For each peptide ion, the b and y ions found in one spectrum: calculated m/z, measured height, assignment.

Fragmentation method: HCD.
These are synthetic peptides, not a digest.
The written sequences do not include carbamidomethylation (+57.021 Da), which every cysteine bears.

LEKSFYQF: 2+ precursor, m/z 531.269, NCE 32
166.086: 1000 = y1 | 768.393: 465 = b6 | 819.404: 406 = y6 | 243.134: 317 = b2 | 605.329: 247 = b5 | 948.446: 197 = y7 | 294.145: 136 = y2 | 896.451: 135 = b7 | 458.261: 100 = b4 | 384.700: 63 = b6^2+ |
457.208: 51 = y3 | 448.729: 32 = b7^2+

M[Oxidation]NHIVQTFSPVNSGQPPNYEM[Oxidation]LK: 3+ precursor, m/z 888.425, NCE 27
1007.487: 1000 = y8 | 504.247: 830 = y8^2+ | 1074.504: 271 = b9 | 987.472: 127 = b8 | 1656.780: 105 = b15 | 910.434: 104 = y7 | 739.356: 103 = b6 | 736.354: 103 = b13^2+ | 611.297: 98 = b5 | 1270.625: 95 = b11 |
795.385: 77 = y14^2+ | 512.229: 72 = b4 | 1192.567: 64 = y10 | 537.755: 61 = b9^2+ | 1393.642: 60 = y12 | 840.403: 52 = b7 | 1279.599: 51 = y11 | 455.721: 51 = y7^2+ | 699.338: 45 = y5 | 764.864: 41 = b14^2+ |
1076.523: 39 = y19^2+ | 828.894: 32 = b15^2+ | 586.282: 31 = b10^2+ | 813.381: 29 = y6 | 536.275: 29 = y4 | 1384.668: 29 = b12 | 1528.721: 27 = b14 | 635.816: 26 = b11^2+ | 407.232: 26 = y3 | 399.145: 25 = b3 |
260.197: 17 = y2 | 877.420: 16 = b16^2+ | 147.113: 16 = y1 | 1135.545: 15 = y9 | 692.838: 14 = b12^2+ | 746.859: 14 = y13^2+ | 1589.763: 14 = y14 | 912.435: 13 = y16^2+ | 1471.700: 11 = b13

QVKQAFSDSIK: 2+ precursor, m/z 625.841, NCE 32
767.393: 1000 = y7 | 1023.547: 953 = y9 | 147.113: 863 = y1 | 895.452: 792 = y8 | 512.277: 645 = y9^2+ | 347.229: 535 = y3 | 696.356: 496 = y6 | 549.288: 399 = y5 | 228.134: 206 = b2 | 260.197: 203 = y2 |
356.229: 111 = b3 | 561.811: 60 = y10^2+ | 484.288: 57 = b4 | 1122.615: 56 = y10 | 991.484: 52 = b9 | 1104.568: 35 = b10

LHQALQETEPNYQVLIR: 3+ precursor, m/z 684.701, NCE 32
1002.573: 1000 = y8 | 501.790: 436 = y8^2+ | 563.330: 304 = b5 | 791.477: 292 = y6 | 500.355: 215 = y4 | 691.389: 214 = b6 | 450.246: 197 = b4 | 905.520: 190 = y7 | 628.414: 189 = y5 | 401.287: 184 = y3 |
251.150: 181 = b2 | 379.209: 165 = b3 | 175.119: 164 = y1 | 1050.521: 128 = b9 | 820.431: 125 = b7 | 288.203: 112 = y2 | 1131.616: 71 = y9 | 921.479: 65 = b8 | 461.243: 52 = b8^2+ | 346.198: 41 = b6^2+ |
410.719: 31 = b7^2+